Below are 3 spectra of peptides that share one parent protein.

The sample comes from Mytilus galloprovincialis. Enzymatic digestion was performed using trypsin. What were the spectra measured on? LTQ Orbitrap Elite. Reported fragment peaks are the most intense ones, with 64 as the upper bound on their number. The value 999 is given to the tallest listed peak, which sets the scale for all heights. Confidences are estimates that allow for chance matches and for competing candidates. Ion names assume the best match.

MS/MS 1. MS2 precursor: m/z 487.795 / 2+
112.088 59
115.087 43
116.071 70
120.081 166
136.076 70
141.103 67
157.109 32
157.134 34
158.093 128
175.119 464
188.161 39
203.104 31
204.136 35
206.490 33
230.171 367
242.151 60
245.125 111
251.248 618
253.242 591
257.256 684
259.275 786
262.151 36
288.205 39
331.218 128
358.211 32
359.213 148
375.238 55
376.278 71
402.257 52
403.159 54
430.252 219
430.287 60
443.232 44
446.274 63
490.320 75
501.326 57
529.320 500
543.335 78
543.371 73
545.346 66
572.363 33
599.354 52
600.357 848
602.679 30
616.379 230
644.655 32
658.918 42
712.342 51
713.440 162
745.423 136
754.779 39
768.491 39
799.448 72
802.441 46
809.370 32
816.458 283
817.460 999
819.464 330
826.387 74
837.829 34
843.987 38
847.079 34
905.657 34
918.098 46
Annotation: 175.12: y1 | 262.15: y2 | 375.24: y3 | 446.27: y4 | 545.35: y5 | 616.38: y6 | 359.21: b1 | 430.25: b2 | 529.32: b3 | 600.36: b4 | 713.44: b5 | 157.11: y1-H2O | 158.09: y1-NH3 | 245.13: y2-NH3 | 358.21: y3-NH3 | 599.35: y6-NH3 | 331.22: a1 | 402.26: a2 | 501.33: a3 | 572.36: a4 | 242.15: int AVA | 112.09: imm R-NH3 | 230.17: cleaved tag
Call: (tmt)-EAVAISR (confidence 0.99)

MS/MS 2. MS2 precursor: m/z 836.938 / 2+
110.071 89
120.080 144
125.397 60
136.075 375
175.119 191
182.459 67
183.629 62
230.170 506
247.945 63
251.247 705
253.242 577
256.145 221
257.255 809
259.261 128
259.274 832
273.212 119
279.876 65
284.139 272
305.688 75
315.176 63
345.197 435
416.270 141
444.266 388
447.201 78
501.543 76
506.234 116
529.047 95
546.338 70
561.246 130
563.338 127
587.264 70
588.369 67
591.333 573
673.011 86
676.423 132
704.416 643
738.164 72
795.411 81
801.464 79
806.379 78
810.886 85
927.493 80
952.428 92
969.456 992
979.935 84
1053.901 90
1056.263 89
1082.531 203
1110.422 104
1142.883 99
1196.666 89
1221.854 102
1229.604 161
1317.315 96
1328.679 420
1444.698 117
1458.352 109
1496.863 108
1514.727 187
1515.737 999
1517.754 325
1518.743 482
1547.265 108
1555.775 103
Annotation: 175.12: y1 | 969.46: y7 | 1082.53: y8 | 1229.60: y9 | 1328.68: y10 | 345.20: b1 | 444.27: b2 | 591.33: b3 | 704.42: b4 | 801.46: b5 | 506.23: y4-NH3 | 952.43: y7-NH3 | 416.27: a2 | 563.34: a3 | 676.42: a4 | 447.20: int PWY | 561.25: int PWYN | 120.08: imm F | 136.08: imm Y | 230.17: cleaved tag
Call: (tmt)-DVFLPWYNAYR (confidence 0.99)

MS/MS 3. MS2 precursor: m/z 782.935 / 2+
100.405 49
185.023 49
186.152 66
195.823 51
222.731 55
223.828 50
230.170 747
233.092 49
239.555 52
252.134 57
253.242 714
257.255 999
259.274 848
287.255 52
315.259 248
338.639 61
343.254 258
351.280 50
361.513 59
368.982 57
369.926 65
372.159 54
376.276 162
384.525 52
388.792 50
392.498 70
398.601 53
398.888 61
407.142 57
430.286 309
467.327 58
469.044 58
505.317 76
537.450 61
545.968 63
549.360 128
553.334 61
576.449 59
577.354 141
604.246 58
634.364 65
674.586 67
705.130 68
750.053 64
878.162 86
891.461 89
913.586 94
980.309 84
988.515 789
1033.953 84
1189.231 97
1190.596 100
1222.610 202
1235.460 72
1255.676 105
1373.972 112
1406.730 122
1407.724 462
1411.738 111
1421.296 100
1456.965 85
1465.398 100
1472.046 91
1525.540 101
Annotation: 376.28: y1 | 505.32: y2 | 634.36: y3 | 891.46: y5 | 988.52: y6 | 1222.61: y8 | 343.25: b1 | 430.29: b2 | 577.35: b3 | 315.26: a1 | 549.36: a3 | 230.17: cleaved tag
Call: (tmt)-ISFPQEEEK(tmt) (confidence 0.99)

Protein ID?
Isoleucine--tRNA ligase, cytoplasmic (MGAL_10B019699, A0A8B6DZ60).

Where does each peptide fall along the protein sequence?
ISFPQEEEK (9-17), DVFLPWYNAYR (652-662), EAVAISR (848-854).

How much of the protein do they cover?
The peptides include 27 of the 1274 residues of the protein (2%).